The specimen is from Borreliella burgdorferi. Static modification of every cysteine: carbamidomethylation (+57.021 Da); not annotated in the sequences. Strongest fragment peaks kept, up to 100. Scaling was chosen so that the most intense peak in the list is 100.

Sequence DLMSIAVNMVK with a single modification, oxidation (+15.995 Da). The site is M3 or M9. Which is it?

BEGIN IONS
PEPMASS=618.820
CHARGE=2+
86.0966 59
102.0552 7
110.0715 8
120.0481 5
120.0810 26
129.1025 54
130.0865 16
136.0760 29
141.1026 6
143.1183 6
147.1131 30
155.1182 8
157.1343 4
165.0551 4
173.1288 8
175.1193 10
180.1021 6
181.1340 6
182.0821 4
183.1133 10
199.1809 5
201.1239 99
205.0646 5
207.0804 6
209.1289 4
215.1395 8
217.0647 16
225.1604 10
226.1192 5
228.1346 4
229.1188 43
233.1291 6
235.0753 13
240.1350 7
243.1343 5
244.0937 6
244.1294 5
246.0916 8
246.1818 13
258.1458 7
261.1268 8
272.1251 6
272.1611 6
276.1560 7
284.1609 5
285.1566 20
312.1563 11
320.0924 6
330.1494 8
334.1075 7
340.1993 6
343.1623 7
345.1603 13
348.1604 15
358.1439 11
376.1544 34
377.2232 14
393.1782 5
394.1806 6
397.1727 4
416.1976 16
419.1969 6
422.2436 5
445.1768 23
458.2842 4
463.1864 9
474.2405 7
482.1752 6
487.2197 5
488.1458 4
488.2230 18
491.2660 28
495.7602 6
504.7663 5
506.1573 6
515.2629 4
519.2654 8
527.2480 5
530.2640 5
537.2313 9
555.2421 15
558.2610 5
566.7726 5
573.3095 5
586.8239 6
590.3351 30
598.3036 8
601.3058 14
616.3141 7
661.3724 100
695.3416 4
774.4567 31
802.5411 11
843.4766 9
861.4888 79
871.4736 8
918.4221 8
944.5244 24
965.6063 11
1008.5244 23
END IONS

The location is M3: DLM[+15.9949]SIAVNMVK. Checked against b3 at 376.1544, y6 at 661.3724 and y8 at 861.4888: M3 fits, no fit for M9.

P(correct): 99%
Matched peaks: 661.3724 -> y6, 201.1239 -> a2, 861.4888 -> y8, 86.0966 -> immonium L/I, 129.1025 -> y1-18, 229.1188 -> b2, 376.1544 -> b3, 774.4567 -> y7, 147.1131 -> y1, 590.3351 -> y5, 491.2660 -> y4, 944.5244 -> y9-64, 1008.5244 -> y9, 445.1768 -> b4-18, 285.1566 -> internal AVN, 416.1976 -> internal AVNM, 130.0865 -> y1-17, 217.0647 -> internal M[+15.9949]S-18, 348.1604 -> a3, 377.2232 -> y3, 246.1818 -> y2, 345.1603 -> internal VNM, 235.0753 -> internal M[+15.9949]S, 312.1563 -> b3-64, 358.1439 -> b3-18, 463.1864 -> b4, 843.4766 -> y8-18, 246.0916 -> internal NM, 261.1268 -> internal LM[+15.9949], 474.2405 -> y4-17, 419.1969 -> internal M[+15.9949]SIA, 495.7602 -> y9-18^2+, 272.1611 -> internal SIA, 207.0804 -> internal M[+15.9949]S-28, 233.1291 -> internal LM[+15.9949]-28, 586.8239 -> precursor-64^2+, 422.2436 -> y8-18^2+, 558.2610 -> b5-18, 504.7663 -> y9^2+, 573.3095 -> y5-17